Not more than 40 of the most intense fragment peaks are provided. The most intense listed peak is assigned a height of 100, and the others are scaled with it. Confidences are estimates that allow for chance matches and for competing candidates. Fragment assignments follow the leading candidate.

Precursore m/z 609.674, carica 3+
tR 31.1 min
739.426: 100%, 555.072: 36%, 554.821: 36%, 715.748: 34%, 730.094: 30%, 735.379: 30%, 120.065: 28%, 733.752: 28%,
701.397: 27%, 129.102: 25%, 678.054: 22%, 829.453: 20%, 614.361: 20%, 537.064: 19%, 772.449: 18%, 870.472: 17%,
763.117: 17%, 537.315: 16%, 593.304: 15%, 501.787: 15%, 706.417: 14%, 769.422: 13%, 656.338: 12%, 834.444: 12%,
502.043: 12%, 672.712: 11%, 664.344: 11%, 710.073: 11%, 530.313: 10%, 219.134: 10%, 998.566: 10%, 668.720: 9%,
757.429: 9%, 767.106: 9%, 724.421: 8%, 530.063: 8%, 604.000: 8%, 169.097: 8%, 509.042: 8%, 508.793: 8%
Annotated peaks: {"y(5)": 614.361, "y(6)": 701.397, "y(7)": 829.453, "b(5)": 656.338, "b(6)": 769.422, "b(7)": 870.472, "b(8)": 998.566, "prec-NH3(3+)": 604.000}
Possible sequences: {"RLQEEITKQSPTLQR": "90%"}
Modified residues: none
Chemical formula: C77H135N25O26
Share of listed intensity explained: 17%
Bonds covered: 6 of 14
From protein: Ubiquitin carboxyl-terminal hydrolase 14 (USP14, P54578)
Organism: Homo sapiens
Order taken from the database: R1-E5, P11-R15

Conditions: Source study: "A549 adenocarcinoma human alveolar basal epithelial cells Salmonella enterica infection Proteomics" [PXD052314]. Species listed for the study: Escherichia coli and Homo sapiens. Sample conditions: strain: A549; material: cells. Protease: none. MS instrument: Orbitrap Exploris 480 | fragmentation: HCD.